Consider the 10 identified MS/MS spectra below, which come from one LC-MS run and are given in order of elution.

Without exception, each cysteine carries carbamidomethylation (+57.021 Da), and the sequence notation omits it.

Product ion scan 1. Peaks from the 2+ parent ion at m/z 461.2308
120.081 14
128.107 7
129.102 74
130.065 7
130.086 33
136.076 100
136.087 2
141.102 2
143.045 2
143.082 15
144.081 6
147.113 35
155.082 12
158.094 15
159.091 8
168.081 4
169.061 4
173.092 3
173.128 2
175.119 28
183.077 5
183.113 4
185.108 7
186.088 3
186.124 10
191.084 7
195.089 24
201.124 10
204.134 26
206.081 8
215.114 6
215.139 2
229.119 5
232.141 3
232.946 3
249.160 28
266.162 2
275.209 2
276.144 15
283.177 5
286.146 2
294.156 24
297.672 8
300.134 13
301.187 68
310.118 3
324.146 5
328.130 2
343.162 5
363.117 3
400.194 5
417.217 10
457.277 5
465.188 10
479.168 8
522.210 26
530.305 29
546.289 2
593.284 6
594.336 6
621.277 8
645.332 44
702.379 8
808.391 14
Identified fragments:
147.11: y1 +K
204.13: y2 +G
301.19: y3 +P
457.28: y5 +GV
594.34: y6 +H
297.67: y6^2
328.13: b2 +[Delta:H(2)C(2)]-DW
465.19: b3 +H
522.21: b4 +G
621.28: b5 +V
129.10: y1-H2O
130.09: y1-NH3
186.12: y2-H2O
283.18: y3-H2O
310.12: b2-H2O
300.13: a2
593.28: a5
294.16: int HGV
159.09: imm. W
Proposed peptides:
#1 [Delta:H(2)C(2)]-DWHGVPGK (fairly high)
Backbone bonds with an ion: 6 of 7
Residues whose order the peaks leave open: D1-W2

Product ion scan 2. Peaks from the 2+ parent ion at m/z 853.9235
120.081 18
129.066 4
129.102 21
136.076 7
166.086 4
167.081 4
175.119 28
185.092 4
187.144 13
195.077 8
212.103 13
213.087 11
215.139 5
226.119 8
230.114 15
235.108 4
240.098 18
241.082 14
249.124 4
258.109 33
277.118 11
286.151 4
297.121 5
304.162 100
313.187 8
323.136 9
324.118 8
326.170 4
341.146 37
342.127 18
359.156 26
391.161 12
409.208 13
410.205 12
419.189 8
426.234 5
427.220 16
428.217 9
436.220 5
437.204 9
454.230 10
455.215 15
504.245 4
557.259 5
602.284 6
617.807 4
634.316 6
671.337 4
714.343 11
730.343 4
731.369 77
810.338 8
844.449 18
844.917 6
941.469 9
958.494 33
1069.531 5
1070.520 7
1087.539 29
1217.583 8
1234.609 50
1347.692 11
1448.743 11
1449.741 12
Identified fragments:
175.12: y1 +R
304.16: y2 +E
419.19: y3 +D
634.32: y5 +SK
731.37: y6 +P
844.45: y7 +L
958.49: y8 +N
1087.54: y9 +E
1234.61: y10 +F
617.81: y10^2
1347.69: y11 +I
1448.74: y12 +T
258.11: b2 +QE
359.16: b3 +T
286.15: y2-H2O
714.34: y6-NH3
941.47: y8-NH3
1069.53: y9-H2O
1070.52: y9-NH3
1217.58: y10-NH3
240.10: b2-H2O
241.08: b2-NH3
341.15: b3-H2O
342.13: b3-NH3
454.23: b4-H2O
455.22: b4-NH3
602.28: b5-NH3
730.34: b6-H2O
230.11: a2
844.92: precursor-NH3^2
167.08: int PS-H2O
185.09: int PS
187.14: int TI-CO
215.14: int TI
249.12: int FE-CO
277.12: int FE
313.19: int PSK
391.16: int FEN
428.22: int PSKD
504.25: int IFEN
557.26: int PSKDE
120.08: imm. F
1449.74: y12+i
Proposed peptides:
#1 QETIFENLPSKDER via the M+1 peak (high)
Backbone bonds with an ion: 11 of 13
Residues whose order the peaks leave open: Q1-E2, S10-K11

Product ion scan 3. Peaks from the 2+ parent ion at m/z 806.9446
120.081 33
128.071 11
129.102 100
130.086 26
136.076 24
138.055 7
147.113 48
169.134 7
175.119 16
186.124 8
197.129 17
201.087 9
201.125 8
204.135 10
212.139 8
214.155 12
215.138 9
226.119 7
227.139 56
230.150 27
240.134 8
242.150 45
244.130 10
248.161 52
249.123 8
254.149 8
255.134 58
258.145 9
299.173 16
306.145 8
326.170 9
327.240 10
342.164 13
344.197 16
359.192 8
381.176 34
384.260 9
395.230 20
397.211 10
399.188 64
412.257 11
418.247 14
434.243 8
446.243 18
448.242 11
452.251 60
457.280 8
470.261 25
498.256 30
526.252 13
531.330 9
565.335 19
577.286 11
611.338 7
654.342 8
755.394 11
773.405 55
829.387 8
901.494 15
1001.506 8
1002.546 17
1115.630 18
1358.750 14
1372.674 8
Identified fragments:
147.11: y1 +K
248.16: y2 +T
448.24: y4 +AE
577.29: y5 +E
773.41: y7 +PV
901.49: y8 +K
1002.55: y9 +T
1115.63: y10 +L
1358.75: y13 +SGV
255.13: b2 +[Delta:H(2)C(2)]-VE
342.16: b3 +S
399.19: b4 +G
498.26: b5 +V
611.34: b6 +L
129.10: y1-H2O
130.09: y1-NH3
230.15: y2-H2O
359.19: y3-H2O
755.39: y7-H2O
381.18: b4-H2O
227.14: a2
470.26: a5
169.13: int PV-CO
197.13: int PV
201.09: int EA
215.14: int LT
226.12: int SGV-H2O
244.13: int SGV
326.17: int PVE
397.21: int PVEA
526.25: int PVEAE
Proposed peptides:
#1 [Delta:H(2)C(2)]-VESGVLTKPVEAETK (fairly high)
Backbone bonds with an ion: 11 of 14
Residues whose order the peaks leave open: V1-E2, P9-V10, A12-E13

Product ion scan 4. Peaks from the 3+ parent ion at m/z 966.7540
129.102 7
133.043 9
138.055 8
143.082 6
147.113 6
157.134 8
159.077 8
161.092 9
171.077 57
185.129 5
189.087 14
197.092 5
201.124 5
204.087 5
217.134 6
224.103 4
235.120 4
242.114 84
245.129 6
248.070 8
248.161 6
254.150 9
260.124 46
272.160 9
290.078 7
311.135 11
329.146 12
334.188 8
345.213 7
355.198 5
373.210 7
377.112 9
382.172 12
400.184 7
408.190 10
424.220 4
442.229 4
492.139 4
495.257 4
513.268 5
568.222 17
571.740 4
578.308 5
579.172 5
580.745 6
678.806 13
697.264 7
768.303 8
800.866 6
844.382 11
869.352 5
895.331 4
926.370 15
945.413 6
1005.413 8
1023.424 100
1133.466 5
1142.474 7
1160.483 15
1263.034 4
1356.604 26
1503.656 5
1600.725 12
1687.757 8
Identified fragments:
147.11: y1 +K
248.16: y2 +T
408.19: y3 +C
568.22: y4 +C
697.26: y5 +E
768.30: y6 +A
869.35: y7 +T
926.37: y8 +G
1023.42: y9 +P
1160.48: y10 +H
580.75: y10^2
1356.60: y12 +PV
678.81: y12^2
1600.73: y14 +PF
800.87: y14^2
1687.76: y15 +S
844.38: y15^2
945.41: y17^2 +SD
1133.47: y20^2 +SCE
1263.03: y23^2 +SAT
189.09: b2 +TS
260.12: b3 +A
373.21: b4 +L
129.10: y1-H2O
1005.41: y9-H2O
1142.47: y10-H2O
571.74: y10-H2O^2
171.08: b2-H2O
242.11: b3-H2O
355.20: b4-H2O
442.23: b5-H2O
513.27: b6-H2O
161.09: a2
345.21: a4
157.13: int AL-CO
159.08: int SA
185.13: int AL
201.12: int LS
217.13: int PF-CO
235.12: int HP
245.13: int PF
248.07: int SC
254.15: int SAL-H2O
272.16: int SAL
290.08: int CE
334.19: int PVH
377.11: int SCE
492.14: int CESD
578.31: int PFPVH
133.04: imm. C(cam)
Proposed peptides:
#1 TSALSATSCESDSPFPVHPGTAECCTK via the M+1 peak (high)
Backbone bonds with an ion: 18 of 26
Residues whose order the peaks leave open: T1-S2, S5-T7, S8-E10, S11-D12, P14-F15, P16-V17

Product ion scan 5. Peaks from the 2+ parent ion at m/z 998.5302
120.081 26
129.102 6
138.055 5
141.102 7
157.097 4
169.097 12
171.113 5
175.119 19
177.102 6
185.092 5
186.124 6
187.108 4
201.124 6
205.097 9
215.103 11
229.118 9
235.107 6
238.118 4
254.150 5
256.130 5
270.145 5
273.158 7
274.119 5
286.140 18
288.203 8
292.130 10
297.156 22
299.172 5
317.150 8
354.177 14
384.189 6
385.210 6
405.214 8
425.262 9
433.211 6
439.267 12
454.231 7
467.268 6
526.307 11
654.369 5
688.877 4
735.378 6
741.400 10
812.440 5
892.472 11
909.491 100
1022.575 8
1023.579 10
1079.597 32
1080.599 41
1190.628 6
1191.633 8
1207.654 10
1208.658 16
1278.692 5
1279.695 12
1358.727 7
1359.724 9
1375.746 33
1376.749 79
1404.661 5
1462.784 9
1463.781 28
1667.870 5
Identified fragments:
175.12: y1 +R
288.20: y2 +L
425.26: y3 +H
526.31: y4 +T
654.37: y5 +Q
741.40: y6 +S
812.44: y7 +A
909.49: y8 +P
1022.58: y9 +L
1079.60: y10 +G
1207.65: y11 +Q
1278.69: y12 +A
1375.75: y13 +P
1462.78: y14 +S
215.10: b2 +VD
385.21: b4 +LG
892.47: y8-NH3
1190.63: y11-NH3
1358.73: y13-NH3
187.11: a2
141.10: int PA-CO
157.10: int SP-CO
169.10: int PA
171.11: int LG
177.10: int GF-CO
185.09: int SP
201.12: int DL-CO
205.10: int GF
229.12: int DL
235.11: int FS
238.12: int SPA-H2O
256.13: int SPA
274.12: int GFS-H2O
286.14: int DLG
292.13: int GFS
297.16: int PAQ
299.17: int QGL
354.18: int PAQG
384.19: int SPAQ
405.21: int LGFS
433.21: int DLGF
120.08: imm. F
1023.58: y9+i
1080.60: y10+i
1191.63: y11-NH3+i
1208.66: y11+i
1279.70: y12+i
1359.72: y13-NH3+i
1376.75: y13+i
1463.78: y14+i
Proposed peptides:
#1 VDLGFSPAQGLPASQTHLR via the M+2 peak (high)
Backbone bonds with an ion: 16 of 18
Residues whose order the peaks leave open: V1-D2, L3-G4

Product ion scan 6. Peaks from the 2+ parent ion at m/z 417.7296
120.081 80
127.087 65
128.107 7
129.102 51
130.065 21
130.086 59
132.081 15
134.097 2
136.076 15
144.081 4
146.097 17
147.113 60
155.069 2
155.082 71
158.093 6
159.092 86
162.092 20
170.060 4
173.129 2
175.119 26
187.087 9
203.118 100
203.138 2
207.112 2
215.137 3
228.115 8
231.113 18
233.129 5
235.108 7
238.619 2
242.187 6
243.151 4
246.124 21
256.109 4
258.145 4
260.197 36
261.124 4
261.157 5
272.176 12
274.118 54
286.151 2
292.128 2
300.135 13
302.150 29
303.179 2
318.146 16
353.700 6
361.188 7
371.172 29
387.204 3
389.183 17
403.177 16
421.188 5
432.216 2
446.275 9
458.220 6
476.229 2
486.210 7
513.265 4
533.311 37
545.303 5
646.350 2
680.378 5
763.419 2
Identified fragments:
147.11: y1 +K
260.20: y2 +I
446.28: y3 +W
533.31: y4 +S
680.38: y5 +F
155.08: b2 +[Delta:H(2)C(2)]-AG
302.15: b3 +F
389.18: b4 +S
129.10: y1-H2O
130.09: y1-NH3
242.19: y2-H2O
371.17: b4-H2O
127.09: a2
361.19: a4
207.11: int FS-CO
235.11: int FS
246.12: int SW-CO
256.11: int SW-H2O
274.12: int SW
292.13: int GFS
387.20: int SWI
403.18: int FSW-H2O
421.19: int FSW
120.08: imm. F
159.09: imm. W
Proposed peptides:
#1 [Delta:H(2)C(2)]-AGFSWIK (fairly high)
Backbone bonds with an ion: 5 of 6
Residues whose order the peaks leave open: A1-G2

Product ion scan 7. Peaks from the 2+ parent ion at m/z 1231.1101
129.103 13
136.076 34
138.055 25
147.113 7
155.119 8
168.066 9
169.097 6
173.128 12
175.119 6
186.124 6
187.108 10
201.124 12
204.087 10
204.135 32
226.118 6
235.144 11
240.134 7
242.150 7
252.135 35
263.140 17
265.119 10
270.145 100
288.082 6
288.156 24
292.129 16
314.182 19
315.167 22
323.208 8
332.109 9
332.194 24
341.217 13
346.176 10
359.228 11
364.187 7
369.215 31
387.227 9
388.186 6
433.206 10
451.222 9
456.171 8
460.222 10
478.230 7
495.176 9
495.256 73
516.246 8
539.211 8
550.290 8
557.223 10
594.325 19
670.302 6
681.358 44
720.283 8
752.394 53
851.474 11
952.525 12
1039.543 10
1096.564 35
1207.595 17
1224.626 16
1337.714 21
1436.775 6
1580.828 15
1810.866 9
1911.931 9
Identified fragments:
147.11: y1 +K
204.14: y2 +G
332.19: y3 +Q
495.26: y4 +Y
594.33: y5 +V
681.36: y6 +S
752.39: y7 +A
1039.54: y10 +STV
1096.56: y11 +G
1224.63: y12 +Q
1337.71: y13 +L
1436.78: y14 +V
1580.83: y16 +GS
1911.93: y19 +TN[Deamidated]D
187.11: b2 +VS
288.16: b3 +T
387.23: b4 +V
550.29: b5 +Y
129.10: y1-H2O
186.12: y2-H2O
314.18: y3-H2O
315.17: y3-NH3
478.23: y4-NH3
1207.60: y12-NH3
169.10: b2-H2O
270.15: b3-H2O
369.22: b4-H2O
359.23: a4
173.13: int TV-CO
201.12: int TV
235.14: int VY-CO
242.15: int LQ
263.14: int VY
265.12: int YT
288.08: int N[Deamidated]DG
292.13: int YQ
332.11: int TN[Deamidated]D
341.22: int VLQ
346.18: int TVY-H2O
364.19: int TVY
451.22: int STVY
495.18: int YTN[Deamidated]D
136.08: imm. Y
Proposed peptides:
#1 VSTVYTN[Deamidated]DGSVLQGSTVASVYQGK (fairly high)
Backbone bonds with an ion: 17 of 23
Residues whose order the peaks leave open: V1-S2, T6-D8, G9-S10, S15-V17

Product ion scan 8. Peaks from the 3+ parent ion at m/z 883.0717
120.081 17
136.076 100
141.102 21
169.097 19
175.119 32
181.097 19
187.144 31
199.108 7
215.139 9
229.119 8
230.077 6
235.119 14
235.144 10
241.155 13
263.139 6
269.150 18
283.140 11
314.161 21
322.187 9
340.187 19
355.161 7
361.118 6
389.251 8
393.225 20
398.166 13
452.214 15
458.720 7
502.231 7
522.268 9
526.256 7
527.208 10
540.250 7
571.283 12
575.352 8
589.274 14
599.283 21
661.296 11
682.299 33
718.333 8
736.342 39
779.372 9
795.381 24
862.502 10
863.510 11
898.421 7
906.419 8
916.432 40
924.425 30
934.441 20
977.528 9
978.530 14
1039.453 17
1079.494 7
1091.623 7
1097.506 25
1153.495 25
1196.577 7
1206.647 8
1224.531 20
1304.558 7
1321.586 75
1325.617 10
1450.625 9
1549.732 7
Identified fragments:
175.12: y1 +R
322.19: y2 +F
393.23: y3 +A
522.27: y4 +E
682.30: y5 +C
795.38: y6 +I
924.43: y7 +E
1039.45: y8 +D
1153.50: y9 +N
1224.53: y10 +A
1321.59: y11 +P
661.30: y11^2
1450.63: y12 +E
235.12: b2 +HP
589.27: b5 +PQE
736.34: b6 +F
934.44: b8 +PT
1097.51: b9 +Y
1196.58: b10 +V
1325.62: b11 +E
906.42: y7-H2O
1304.56: y11-NH3
314.16: b3-H2O
718.33: b6-H2O
916.43: b8-H2O
458.72: b8-H2O^2
1079.49: b9-H2O
540.25: b9-H2O^2
141.10: int PA-CO
169.10: int PA
181.10: int PT-H2O
199.11: int PT
229.12: int VE
230.08: int ND
235.14: int YV-CO
263.14: int YV
283.14: int PAN
355.16: int PQE
361.12: int CEA
398.17: int PAND
452.21: int PPQE
502.23: int PQEF
527.21: int PANDE
599.28: int PPQEF
120.08: imm. F
136.08: imm. Y
Proposed peptides:
#1 HPPQEFPTYVEPANDEICEAFR via the M+1 peak (high)
Backbone bonds with an ion: 17 of 21
Residues whose order the peaks leave open: H1-P2, P3-E5, P7-T8

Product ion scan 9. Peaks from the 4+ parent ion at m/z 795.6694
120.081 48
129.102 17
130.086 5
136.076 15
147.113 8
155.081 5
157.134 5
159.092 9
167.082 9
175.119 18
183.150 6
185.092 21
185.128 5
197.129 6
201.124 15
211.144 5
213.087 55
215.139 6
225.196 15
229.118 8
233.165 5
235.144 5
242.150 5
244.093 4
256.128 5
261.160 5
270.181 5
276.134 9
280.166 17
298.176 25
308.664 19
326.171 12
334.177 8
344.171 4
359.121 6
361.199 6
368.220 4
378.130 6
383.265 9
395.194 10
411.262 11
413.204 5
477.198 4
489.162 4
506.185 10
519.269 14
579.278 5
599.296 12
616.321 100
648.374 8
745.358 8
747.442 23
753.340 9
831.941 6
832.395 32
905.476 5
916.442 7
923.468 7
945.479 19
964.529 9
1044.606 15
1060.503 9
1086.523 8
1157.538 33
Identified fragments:
175.12: y1 +R
361.20: y2 +W
519.27: y4 +GT
616.32: y5 +P
308.66: y5^2
745.36: y6 +E
832.40: y7 +S
945.48: y8 +I
1060.50: y9 +D
579.28: y10^2 +P
129.10: b2^2 +KK
648.37: b5 +EVY
747.44: b6 +V
1044.61: b9 +PSL
831.94: b14^2
905.48: b15^2 +F
344.17: y2-NH3
599.30: y5-NH3
155.08: int PG
167.08: int PS-H2O
183.15: int IP-CO
185.09: int PS
197.13: int VP
201.12: int SL
211.14: int IP
213.09: int PD
229.12: int EV
233.17: int IF-CO
244.09: int QD
256.13: int PGT
261.16: int IF
276.13: int FQ
280.17: int PSL-H2O
298.18: int PSL
326.17: int IPD
359.12: int QDD
378.13: int DDF
411.26: int PSLI
413.20: int PDIS
477.20: int DDFV
506.19: int FQDD
120.08: imm. F
136.08: imm. Y
159.09: imm. W
Proposed peptides:
#1 KKEVYVPSLIFQDDFVIPDISEPGTWR via the M+1 peak (high)
Backbone bonds with an ion: 15 of 26
Residues whose order the peaks leave open: E3-Y5, P7-L9, I10-D14, V16-I17, G24-T25

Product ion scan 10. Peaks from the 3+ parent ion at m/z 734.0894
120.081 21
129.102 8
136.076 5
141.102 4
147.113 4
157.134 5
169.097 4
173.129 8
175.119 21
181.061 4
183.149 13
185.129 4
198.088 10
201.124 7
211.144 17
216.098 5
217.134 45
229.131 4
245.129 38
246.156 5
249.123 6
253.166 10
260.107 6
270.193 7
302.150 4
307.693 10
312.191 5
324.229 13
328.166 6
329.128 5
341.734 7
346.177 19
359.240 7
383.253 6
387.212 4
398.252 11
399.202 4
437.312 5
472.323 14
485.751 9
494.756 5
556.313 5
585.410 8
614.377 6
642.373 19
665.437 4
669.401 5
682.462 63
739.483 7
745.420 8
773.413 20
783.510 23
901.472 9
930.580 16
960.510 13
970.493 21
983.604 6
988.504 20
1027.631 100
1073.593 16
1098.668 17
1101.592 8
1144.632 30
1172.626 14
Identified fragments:
175.12: y1 +R
246.16: y2 +A
359.24: y3 +L
472.32: y4 +I
585.41: y5 +I
682.46: y6 +P
341.73: y6^2
783.51: y7 +T
930.58: y8 +F
1027.63: y9 +P
1098.67: y10 +A
270.19: b2 +LR
398.25: b3 +Q
642.37: b5 +PF
773.41: b6 +M
387.21: b6^2
901.47: b7 +Q
988.50: b8 +S
494.76: b8^2
1101.59: b9 +L
1172.63: b10 +A
229.13: y2-NH3
665.44: y6-NH3
383.25: y7-H2O^2
253.17: b2-NH3
970.49: b8-H2O
485.75: b8-H2O^2
614.38: a5
745.42: a6
960.51: a8
1073.59: a9
1144.63: a10
141.10: int AP-CO
157.13: int LA-CO
169.10: int AP
173.13: int SL-CO
183.15: int PI-CO
185.13: int LA
198.09: int QS-H2O
201.12: int SL
211.14: int PI
216.10: int QS
217.13: int PF-CO
245.13: int PF
249.12: int FT
260.11: int MQ
312.19: int TPI
324.23: int PII
328.17: int PFT-H2O
346.18: int PFT
437.31: int PIIL
556.31: int PFTPI
669.40: int PFTPII
120.08: imm. F
Proposed peptides:
#1 LRQPFMQSLAPFTPIILAR via the M+1 peak (high)
Backbone bonds with an ion: 16 of 18
Residues whose order the peaks leave open: L1-R2, P4-F5

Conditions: Digestion was done with trypsin. Fragmentation by HCD; spectra measured on Q Exactive.